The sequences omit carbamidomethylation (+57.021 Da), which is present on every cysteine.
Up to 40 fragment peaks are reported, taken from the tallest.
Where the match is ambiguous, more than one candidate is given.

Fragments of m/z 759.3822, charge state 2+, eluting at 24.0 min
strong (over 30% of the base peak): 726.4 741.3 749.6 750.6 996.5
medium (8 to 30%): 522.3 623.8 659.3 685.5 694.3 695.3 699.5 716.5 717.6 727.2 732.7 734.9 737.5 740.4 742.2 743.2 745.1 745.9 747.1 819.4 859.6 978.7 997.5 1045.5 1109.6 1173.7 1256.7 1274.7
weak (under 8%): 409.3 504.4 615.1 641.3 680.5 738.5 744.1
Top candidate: ASIHLHCPEGATPK
ID confidence: high
Mods: only the fixed ones
Monoisotopic mass: 1516.7456 Da
Precursor error: +2.8 ppm
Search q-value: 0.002
Protein match: Lon protease homolog, mitochondrial (PIM1, P36775)
Position in protein: 998-1011
Taxon: Saccharomyces cerevisiae
Neutral mass: 1516.750 Da
Labelled peaks:
| m/z | ion |
|---|---|
| 699.5 | y7 |
| 859.6 | y8 |
| 996.5 | y9 |
| 1109.6 | y10 |
| 623.8 | y11^2 |
| 680.5 | y12^2 |
| 409.3 | b4 |
| 522.3 | b5 |
| 659.3 | b6 |
| 819.4 | b7 |
| 1045.5 | b9 |
| 1173.7 | b11 |
| 1274.7 | b12 |
| 615.1 | y11-18^2 |
| 504.4 | b5-18 |
| 641.3 | b6-18 |
| 1256.7 | b12-18 |
| 750.6 | p-18^2 |
| 997.5 | y9+i |

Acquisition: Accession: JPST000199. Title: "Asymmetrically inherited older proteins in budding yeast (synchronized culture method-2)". Taxon: Saccharomyces cerevisiae. Experimental condition: run type: fraction series; material: daughter cells; time: one synchronized cell cycle from virgin G1 cells; fraction: 16. Proteolytic enzyme: trypsin. Instrument | LTQ Orbitrap. Fragment masses are of low resolution, good to about 0.5 m/z.